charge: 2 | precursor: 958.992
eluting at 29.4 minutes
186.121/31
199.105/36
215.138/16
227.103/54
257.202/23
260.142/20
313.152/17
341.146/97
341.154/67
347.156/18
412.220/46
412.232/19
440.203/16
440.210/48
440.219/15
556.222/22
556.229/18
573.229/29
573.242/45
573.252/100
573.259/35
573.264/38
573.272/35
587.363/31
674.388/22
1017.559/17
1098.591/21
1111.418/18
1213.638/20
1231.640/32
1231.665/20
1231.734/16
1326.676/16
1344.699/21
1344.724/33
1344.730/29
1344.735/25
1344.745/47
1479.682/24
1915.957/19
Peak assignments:
y3: 347.16
y5: 573.25
b2: 260.14
b5: 587.36
b6: 674.39
b9: 1017.56
b11: 1231.64
b12: 1344.72
y5-NH3: 556.22
b10-H2O: 1098.59
b11-H2O: 1213.64
int(PEN): 341.15
int(PENV): 440.22
Peptide: MKTILSNQTVDIPENVD (90%)
Modifications: none
Formula: C81H137N21O30S
Calculated monoisotopic mass: 1915.9561 Da
Intensity explained: 36%
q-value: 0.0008
Taxon: Homo sapiens
Precursor neutral mass: 1915.969 Da
Order not shown by the fragments: M1-K2, T3-L5, N7-T9, V10-D11, P13-E14, N15-D17

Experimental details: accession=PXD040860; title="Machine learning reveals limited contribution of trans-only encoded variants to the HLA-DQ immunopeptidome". Sample from Homo sapiens. Experimental condition: run type: fraction series; strain: IHW09100; material: HLA-homozygous B lymphoblastoid cells; medium: RPMI with 15% fetal bovine serum and sodium pyruvate; extract: HLA-DQ-bound peptides (SPVL3 antibody affinity eluate); fraction: RP-HPLC fraction 21. The spectra come from peptides that were not subjected to protease digestion. Data were collected on TripleTOF 5600.